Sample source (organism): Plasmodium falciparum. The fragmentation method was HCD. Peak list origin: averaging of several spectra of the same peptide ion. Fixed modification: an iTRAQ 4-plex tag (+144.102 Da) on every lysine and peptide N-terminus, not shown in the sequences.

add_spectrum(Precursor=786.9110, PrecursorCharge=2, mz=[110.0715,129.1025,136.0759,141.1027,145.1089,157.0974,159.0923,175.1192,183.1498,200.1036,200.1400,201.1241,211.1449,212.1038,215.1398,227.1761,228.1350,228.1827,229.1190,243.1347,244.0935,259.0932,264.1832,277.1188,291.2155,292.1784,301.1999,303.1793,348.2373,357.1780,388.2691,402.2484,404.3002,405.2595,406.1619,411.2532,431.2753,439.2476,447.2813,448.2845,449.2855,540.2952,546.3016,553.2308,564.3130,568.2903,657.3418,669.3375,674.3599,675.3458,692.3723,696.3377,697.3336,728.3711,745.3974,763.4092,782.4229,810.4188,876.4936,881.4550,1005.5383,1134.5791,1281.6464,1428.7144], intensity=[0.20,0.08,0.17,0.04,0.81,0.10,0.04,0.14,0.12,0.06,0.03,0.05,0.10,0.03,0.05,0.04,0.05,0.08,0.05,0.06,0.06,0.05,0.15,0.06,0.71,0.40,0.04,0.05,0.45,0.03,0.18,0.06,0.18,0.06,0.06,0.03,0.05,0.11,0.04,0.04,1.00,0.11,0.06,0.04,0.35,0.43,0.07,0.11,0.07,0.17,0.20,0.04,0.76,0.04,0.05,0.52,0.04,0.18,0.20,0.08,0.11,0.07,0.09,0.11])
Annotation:
449.2855 y3
145.1089 cleaved tag
697.3336 b4
291.2155 y1
763.4092 y6
348.2373 y2
568.2903 b3
292.1784 b1
564.3130 y4
692.3723 y5
876.4936 y7
810.4188 b5
675.3458 y5-NH3
264.1832 a1
669.3375 a4
1005.5383 y8
439.2476 b2
540.2952 a3
1281.6464 y10
881.4550 b6
674.3599 y5-H2O
1134.5791 y9
277.1188 FE internal
406.1619 FEE internal
243.1347 EI internal
200.1036 AQ internal
546.3016 y4-H2O
244.0935 QD internal
745.3974 y6-H2O
431.2753 y3-H2O
215.1398 EI-CO internal
259.0932 EE internal
782.4229 a5
411.2532 a2
Sequence: FFEEIAQDTGK (99%)
Elemental formula: C66[13C]6H109N15[15N]2O22 | Calculated monoisotopic mass: 1571.8075 Da | Matched intensity: 77%